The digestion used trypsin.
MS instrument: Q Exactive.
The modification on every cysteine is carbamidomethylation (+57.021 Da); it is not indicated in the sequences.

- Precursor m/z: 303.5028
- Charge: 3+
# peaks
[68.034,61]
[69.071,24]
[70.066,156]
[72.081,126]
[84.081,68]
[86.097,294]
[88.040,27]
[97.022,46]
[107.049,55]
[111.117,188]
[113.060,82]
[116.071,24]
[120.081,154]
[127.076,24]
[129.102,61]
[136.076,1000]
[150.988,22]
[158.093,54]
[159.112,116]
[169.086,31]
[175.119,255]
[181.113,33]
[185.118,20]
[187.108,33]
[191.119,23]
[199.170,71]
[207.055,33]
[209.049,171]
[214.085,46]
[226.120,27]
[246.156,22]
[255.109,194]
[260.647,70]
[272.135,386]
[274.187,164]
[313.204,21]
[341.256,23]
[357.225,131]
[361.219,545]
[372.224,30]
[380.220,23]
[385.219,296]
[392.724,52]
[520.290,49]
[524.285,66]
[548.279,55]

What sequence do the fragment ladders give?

Neutral precursor mass: 907.487 Da, from m/z 303.5028 at charge 3+.

The y ions, taken from the C-terminus, build up from water plus a proton (19.018):
y1 175.119: +156.101 = R
y2 274.187: +99.068 = V
y3 361.219: +87.032 = S
y4 524.285: +163.066 = Y
From the end of the y ladder to the whole peptide (MH+): 384.21 = a stretch that the mass alone does not identify

From a start of one proton (1.007), the b ions read from the N-terminal end:
b2 272.135: +271.128 = possibly D + R
b3 385.219: +113.084 = L/I
b4 548.279: +163.060 = Y
Gap between the last b ion and the whole peptide (MH+, less water): 342.20 = a stretch that the mass alone does not identify

Partial sequence: <271.128>LYSVR. L stands for leucine or isoleucine, which have the same mass.

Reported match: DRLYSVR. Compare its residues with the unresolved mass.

DR accounts for the 271.128 gap (calc. 271.128).
Calculated mass 907.488 Da; observed 907.487 Da.

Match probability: 0.95
Assignments: 72.081 is imm. V, 86.097 is imm. L/I, 88.040 is a1, 136.076 is imm. Y, 158.093 is y1-NH3, 159.112 is internal SV-CO, 175.119 is y1, 181.113 is y3 2+, 187.108 is internal SV, 255.109 is b2-NH3, 272.135 is b2, 274.187 is y2, 357.225 is a3, 361.219 is y3, 385.219 is b3, 520.290 is a4, 524.285 is y4, 548.279 is b4